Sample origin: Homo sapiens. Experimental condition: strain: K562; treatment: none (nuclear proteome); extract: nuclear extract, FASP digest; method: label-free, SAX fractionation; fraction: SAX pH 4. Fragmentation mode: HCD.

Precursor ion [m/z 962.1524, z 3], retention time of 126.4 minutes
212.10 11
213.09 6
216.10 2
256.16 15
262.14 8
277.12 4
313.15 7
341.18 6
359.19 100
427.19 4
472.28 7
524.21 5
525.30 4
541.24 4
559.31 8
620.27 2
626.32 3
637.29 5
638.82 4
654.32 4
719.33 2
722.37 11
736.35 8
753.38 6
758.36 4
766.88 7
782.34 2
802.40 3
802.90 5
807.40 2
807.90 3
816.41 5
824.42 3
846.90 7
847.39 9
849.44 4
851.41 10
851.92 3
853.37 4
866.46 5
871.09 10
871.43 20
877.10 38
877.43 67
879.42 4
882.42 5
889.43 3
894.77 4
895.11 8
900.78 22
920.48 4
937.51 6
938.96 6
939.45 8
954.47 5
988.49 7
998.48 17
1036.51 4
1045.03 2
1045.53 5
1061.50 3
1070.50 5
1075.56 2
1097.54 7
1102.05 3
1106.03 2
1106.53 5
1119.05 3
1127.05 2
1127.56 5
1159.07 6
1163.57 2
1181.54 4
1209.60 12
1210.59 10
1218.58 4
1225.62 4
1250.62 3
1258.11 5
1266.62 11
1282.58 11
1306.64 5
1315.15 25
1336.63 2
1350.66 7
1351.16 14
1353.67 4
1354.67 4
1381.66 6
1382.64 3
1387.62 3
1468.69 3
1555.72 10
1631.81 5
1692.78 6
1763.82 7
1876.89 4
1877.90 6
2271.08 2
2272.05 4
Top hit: AIAPNTNNLVIAHSDQQVFEYSIPDK
Conf.: confident, 99%
PTMs: none | Error: -1.7 ppm | Organism: Homo sapiens | Residues the ladder does not order: A1-I2, D25-K26
Annotation: 212.10: internal PN; 213.09: internal PD; 216.10: internal NT; 256.16: b3+; 262.14: y2+; 277.12: internal FE; 313.15: internal PNT; 341.18: y3-H2O+; 359.19: y3+; 427.19: internal PNTN; 472.28: y4+; 541.24: internal PNTNN; 559.31: y5+; 654.32: internal PNTNNL; 722.37: y6+; 846.90: y14++; 847.39: y14++ isotope; 851.41: y7+; 877.10: y23+++; 877.43: y23+++ isotope; 882.42: y15++; 900.78: y24+++; 938.96: y16++; 988.49: y17++; 998.48: y8+; 1045.03: y18++; 1045.53: y18++ isotope; 1097.54: y9+; 1102.05: y19++; 1159.07: y20++; 1163.57: b21++; 1209.60: y21++; 1225.62: y10+; 1258.11: y22-NH3++; 1266.62: y22++; 1306.64: y23-NH3++; 1315.15: y23++; 1350.66: y24++; 1351.16: y24++ isotope; 1353.67: y11+; 1354.67: y11+ isotope; 1468.69: y12+; 1555.72: y13+; 1692.78: y14+; 1763.82: y15+; 1876.89: y16+; 1877.90: y16+ isotope